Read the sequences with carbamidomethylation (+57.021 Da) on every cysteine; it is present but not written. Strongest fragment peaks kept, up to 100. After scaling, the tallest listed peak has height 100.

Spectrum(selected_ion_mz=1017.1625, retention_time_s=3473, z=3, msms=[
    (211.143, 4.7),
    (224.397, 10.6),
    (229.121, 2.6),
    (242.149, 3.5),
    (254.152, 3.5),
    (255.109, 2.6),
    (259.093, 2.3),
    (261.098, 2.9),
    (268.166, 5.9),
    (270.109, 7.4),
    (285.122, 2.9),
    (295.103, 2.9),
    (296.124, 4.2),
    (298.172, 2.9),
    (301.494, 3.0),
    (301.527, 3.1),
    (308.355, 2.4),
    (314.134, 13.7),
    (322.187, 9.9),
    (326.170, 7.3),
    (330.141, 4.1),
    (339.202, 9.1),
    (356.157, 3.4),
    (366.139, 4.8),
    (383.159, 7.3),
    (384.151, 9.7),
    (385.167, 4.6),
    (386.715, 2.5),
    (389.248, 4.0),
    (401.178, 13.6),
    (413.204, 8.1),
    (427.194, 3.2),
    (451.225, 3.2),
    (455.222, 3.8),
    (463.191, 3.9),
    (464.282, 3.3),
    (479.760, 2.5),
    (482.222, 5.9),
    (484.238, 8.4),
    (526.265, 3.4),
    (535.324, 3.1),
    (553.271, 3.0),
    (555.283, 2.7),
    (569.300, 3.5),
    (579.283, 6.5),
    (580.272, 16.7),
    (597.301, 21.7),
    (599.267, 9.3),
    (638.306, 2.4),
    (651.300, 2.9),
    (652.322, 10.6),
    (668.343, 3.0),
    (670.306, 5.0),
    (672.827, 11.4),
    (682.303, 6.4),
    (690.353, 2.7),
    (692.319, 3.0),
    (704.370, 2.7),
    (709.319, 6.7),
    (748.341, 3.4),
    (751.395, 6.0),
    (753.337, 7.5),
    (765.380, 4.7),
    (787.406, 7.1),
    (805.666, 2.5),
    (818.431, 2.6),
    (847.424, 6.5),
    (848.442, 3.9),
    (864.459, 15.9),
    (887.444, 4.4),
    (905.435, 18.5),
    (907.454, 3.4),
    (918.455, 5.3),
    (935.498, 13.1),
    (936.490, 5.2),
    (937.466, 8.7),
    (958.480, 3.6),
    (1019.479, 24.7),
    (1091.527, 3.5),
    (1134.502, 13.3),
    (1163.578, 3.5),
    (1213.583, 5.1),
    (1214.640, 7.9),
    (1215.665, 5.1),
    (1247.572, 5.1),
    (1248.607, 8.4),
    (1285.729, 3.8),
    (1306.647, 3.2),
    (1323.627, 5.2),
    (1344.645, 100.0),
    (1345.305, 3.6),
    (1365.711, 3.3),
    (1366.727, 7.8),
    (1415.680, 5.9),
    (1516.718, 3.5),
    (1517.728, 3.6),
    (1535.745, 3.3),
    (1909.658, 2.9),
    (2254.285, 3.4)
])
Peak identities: 322.187 is y2 +FR; 451.225 is y3 +E; 580.272 is y4 +E; 709.319 is y5 +E; 905.435 is y7 +PV; 1019.479 is y8 +N; 1134.502 is y9 +D; 1247.572 is y10 +L; 1344.645 is y11 +P; 672.827 is y11++; 1415.680 is y12 +A; 1516.718 is y13 +T; 330.141 is b4; 401.178 is b5 +A; 597.301 is b7 +PV; 765.380 is b9 +PA; 864.459 is b10 +V; 935.498 is b11 +A; 1248.607 is b14 +PTD; 384.151 is b5-NH3; 579.283 is b7-H2O; 847.424 is b10-NH3; 918.455 is b11-NH3; 569.300 is a7; 211.143 is int PL; 242.149 is int AVA; 259.093 is int EE; 268.166 is int APV; 296.124 is int PTD-H2O; 314.134 is int PTD; 326.170 is int PLD; 339.202 is int PAVA; 413.204 is int PTDV; 484.238 is int PTDVA; 535.324 is int PVPAVA; 599.267 is int PTDVAD; 1517.728 is y13 M+1
Peptide matches:
1. TGGNAPVPAVAPTDVADTAPLDNPVEEEFR - 0.99
Elemental formula: C132H205N35O48; Intensity explained: 61%; Cleavages seen: 18 of 29; Neutral mass: 3048.466 Da; Order not shown by the fragments: T1-N4, P6-V7, P8-A9, P12-D14, V15-D17, P24-V25, F29-R30

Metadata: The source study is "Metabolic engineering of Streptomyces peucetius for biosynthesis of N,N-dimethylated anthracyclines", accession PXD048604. Biological source: Streptomyces peucetius subsp. caesius. Proteolysis: trypsin. The fragmentation method was HCD, and the measurements were made on Q Exactive HF.